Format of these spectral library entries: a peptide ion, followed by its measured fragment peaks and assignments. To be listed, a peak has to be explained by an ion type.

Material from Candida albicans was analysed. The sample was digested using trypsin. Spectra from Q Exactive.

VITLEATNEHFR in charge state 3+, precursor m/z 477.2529
110.072	31	imm. H
120.081	38	imm. F
175.119	35	y_1
185.165	73	a_2
213.159	18	b_2
459.246	14	y_3
702.332	13	y_5
803.379	33	y_6
874.416	34	y_7
985.441	31	y_8-18
1003.455	100	y_8
Conf.: 99%